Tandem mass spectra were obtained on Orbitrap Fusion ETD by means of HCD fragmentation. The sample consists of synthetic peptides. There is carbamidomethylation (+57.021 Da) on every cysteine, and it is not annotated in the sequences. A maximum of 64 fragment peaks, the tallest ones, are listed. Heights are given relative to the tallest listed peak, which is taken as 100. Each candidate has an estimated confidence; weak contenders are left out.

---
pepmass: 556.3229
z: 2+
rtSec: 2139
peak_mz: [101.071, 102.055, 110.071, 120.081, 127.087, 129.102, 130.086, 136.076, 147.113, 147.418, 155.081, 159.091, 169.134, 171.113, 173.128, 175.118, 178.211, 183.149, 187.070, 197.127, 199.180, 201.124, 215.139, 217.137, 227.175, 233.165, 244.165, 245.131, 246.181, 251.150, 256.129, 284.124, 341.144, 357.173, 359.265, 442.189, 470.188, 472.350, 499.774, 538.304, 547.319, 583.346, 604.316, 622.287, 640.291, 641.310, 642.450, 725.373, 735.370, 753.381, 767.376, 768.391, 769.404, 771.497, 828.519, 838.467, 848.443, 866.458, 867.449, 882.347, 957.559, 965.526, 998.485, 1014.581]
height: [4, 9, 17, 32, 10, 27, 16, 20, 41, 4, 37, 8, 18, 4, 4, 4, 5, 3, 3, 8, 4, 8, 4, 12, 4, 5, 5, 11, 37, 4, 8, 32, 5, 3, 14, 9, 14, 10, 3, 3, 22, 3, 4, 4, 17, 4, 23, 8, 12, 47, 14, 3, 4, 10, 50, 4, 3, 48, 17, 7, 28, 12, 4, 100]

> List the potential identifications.
1. PGEGEGLLIVK	99%

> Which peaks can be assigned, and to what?
147.113,y1
246.181,y2
359.265,y3
472.350,y4
642.450,y6
771.497,y7
828.519,y8
957.559,y9
1014.581,y10
155.081,b2
284.124,b3
341.144,b4
470.188,b5
640.291,b7
753.381,b8
866.458,b9
965.526,b10
129.102,y1-H2O
130.086,y1-NH3
622.287,b7-H2O
735.370,b8-H2O
848.443,b9-H2O
127.087,a2
256.129,a3
442.189,a5
725.373,a8
838.467,a9
547.319,prec-H2O(2+)
171.113,int. GL
187.070,int. GE
199.180,int. LL-CO
227.175,int. LL
357.173,int. GEGL
102.055,imm(E)
867.449,b9 M+1

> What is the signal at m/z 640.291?
Identity of m/z 640.291: b7 - the first 7 residues (PGEGEGL), charge 1+.

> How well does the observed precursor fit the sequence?
The calculated m/z is 556.3215, so the error is +2.5 ppm.

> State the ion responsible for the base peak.
m/z 1014.581: y10, the last 10 residues (GEGEGLLIVK), charge 1+.